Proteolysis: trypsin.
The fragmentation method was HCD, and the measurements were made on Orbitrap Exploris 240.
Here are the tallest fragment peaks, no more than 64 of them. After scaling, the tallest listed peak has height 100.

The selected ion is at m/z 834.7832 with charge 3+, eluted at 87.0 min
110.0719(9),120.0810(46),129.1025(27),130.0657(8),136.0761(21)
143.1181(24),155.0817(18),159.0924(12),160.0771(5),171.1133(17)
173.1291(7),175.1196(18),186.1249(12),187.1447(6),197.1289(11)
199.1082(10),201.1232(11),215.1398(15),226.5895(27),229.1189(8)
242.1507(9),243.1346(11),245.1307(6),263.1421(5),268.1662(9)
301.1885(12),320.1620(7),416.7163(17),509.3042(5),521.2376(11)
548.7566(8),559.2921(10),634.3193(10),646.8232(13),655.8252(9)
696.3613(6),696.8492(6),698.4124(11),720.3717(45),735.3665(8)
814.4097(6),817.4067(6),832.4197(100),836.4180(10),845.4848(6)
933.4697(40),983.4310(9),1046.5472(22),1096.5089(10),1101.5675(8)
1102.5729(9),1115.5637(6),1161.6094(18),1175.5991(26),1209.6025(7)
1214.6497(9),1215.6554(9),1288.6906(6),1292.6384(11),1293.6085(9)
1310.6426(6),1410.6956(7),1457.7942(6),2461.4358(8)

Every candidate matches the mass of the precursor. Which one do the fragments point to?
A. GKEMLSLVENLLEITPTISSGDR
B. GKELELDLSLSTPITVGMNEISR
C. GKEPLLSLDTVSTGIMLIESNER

A
Matched ions (b and y): 14 for A, 2 for B and 3 for C.

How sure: confident
Annotation: [(175.1196, "y1"), (521.2376, "y5"), (634.3193, "y6"), (735.3665, "y7"), (832.4197, "y8"), (416.7163, "y8(2+)"), (933.4697, "y9"), (1046.5472, "y10"), (1175.5991, "y11"), (1288.6906, "y12"), (186.1249, "b2"), (559.2921, "b5"), (1101.5675, "b10"), (1214.6497, "b11"), (814.4097, "y8-18"), (720.3717, "b13-17(2+)"), (1102.5729, "b10 M+1"), (1215.6554, "b11 M+1")]